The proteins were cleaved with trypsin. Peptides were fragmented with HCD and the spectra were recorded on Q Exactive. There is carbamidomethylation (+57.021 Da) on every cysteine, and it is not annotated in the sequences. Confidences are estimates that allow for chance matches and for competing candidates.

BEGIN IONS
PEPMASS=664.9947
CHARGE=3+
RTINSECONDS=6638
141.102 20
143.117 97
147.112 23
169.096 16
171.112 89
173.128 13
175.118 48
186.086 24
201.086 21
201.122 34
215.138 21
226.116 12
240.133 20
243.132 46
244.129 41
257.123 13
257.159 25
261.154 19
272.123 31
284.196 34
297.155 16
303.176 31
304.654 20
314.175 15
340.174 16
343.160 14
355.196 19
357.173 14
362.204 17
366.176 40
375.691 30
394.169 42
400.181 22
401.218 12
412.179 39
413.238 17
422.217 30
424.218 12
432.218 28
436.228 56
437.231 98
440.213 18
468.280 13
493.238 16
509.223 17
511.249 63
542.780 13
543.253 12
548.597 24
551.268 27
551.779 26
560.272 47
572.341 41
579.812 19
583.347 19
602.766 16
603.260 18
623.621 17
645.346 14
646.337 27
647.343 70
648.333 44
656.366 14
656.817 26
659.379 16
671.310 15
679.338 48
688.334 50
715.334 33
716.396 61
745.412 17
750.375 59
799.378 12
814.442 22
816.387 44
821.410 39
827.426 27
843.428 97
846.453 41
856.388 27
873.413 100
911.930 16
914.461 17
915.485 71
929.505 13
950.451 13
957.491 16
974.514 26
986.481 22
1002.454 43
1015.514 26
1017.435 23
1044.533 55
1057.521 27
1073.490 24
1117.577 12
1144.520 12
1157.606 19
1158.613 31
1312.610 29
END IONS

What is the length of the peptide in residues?
20 amino acid residues.

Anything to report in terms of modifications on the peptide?
No.

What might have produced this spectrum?
#1 AVPGAADVPAAAEGQQQEQR, confident

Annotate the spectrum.
y7+ at 873.413, a2+ at 143.117, b2+ at 171.112, internal PGAADV at 511.249, y5+ at 688.334, y1+ at 175.118, y4+ at 560.272, y6+ at 816.387, y8+ at 1002.454, internal PGAAD at 412.179, internal AAE at 272.123, y2+ at 303.176, y12+ at 1312.610, y3+ at 432.218, y7-NH3+ at 856.388, y12++ at 656.817, y9+ at 1073.490, internal PAA at 240.133, internal PAAAE at 440.213, y18++ at 911.930, internal PGAA at 297.155, y5-NH3+ at 671.310, internal AADV at 357.173, internal AAAE at 343.160, y15++ at 799.378, y10+ at 1144.520, y4-NH3+ at 543.253, internal PGA at 226.116

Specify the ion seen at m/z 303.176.
m/z 303.176 corresponds to y2+, i.e. the last 2 residues (QR), charge 1+.

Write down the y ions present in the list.
y1, y2, y3, y4, y5, y6, y7, y8, y9, y10, y12, y15 and y18.

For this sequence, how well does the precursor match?
A theoretical m/z of 664.9960 puts the error at -1.9 ppm.